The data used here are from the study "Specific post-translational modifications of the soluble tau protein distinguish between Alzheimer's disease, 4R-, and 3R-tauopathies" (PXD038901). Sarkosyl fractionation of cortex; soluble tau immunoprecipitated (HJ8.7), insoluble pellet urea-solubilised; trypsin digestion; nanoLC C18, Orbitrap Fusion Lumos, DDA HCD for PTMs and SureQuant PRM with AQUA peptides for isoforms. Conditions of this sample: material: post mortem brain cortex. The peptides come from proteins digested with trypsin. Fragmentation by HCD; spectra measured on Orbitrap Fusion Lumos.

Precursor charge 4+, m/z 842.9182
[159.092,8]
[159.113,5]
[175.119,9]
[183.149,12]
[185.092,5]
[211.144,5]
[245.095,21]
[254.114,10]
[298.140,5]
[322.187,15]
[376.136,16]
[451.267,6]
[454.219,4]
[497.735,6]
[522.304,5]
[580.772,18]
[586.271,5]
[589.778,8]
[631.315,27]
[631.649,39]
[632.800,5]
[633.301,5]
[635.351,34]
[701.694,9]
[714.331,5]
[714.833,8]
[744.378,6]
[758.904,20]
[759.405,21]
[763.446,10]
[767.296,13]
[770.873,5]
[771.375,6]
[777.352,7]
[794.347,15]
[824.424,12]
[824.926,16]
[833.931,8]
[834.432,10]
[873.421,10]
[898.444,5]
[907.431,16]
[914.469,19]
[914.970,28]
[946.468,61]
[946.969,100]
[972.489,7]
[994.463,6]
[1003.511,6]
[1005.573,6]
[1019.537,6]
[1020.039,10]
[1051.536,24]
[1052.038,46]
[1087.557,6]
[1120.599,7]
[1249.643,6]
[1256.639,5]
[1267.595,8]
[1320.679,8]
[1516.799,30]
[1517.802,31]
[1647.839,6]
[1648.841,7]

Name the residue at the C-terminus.
R, that is, arginine.

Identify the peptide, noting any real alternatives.
NDKSYWLSTTAPLPM[Oxidation]MPVAEDEIKPYISR - 0.95

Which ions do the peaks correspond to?
159.092: Imm-W, 175.119: y1, 376.136: int PM[Oxidation]M, 454.219: b7++, 497.735: b8++, 586.271: int PLPM[Oxidation]M, 589.778: b10-H2O++, 631.315: y16+++, 631.649: y16+++ 13C, 635.351: y5, 758.904: y13++, 759.405: y13++ 13C, 763.446: y6, 794.347: b6, 824.424: y14++, 824.926: y14++ 13C, 907.431: b7, 914.469: y16-CH4SO++, 914.970: y16-CH4SO++ 13C, 946.468: y16++, 946.969: y16++ 13C, 994.463: b8, 1005.573: y8, 1019.537: y18-CH4SO++, 1020.039: y18-CH4SO++ 13C, 1051.536: y18++, 1052.038: y18++ 13C, 1120.599: y9, 1249.643: y10, 1267.595: b11, 1320.679: y11, 1516.799: y13, 1517.802: y13 13C, 1647.839: y14, 1648.841: y14 13C

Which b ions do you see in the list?
b6, b7, b8 and b11.

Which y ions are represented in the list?
y1, y5, y6, y8, y9, y10, y11, y13, y14, y16 and y18.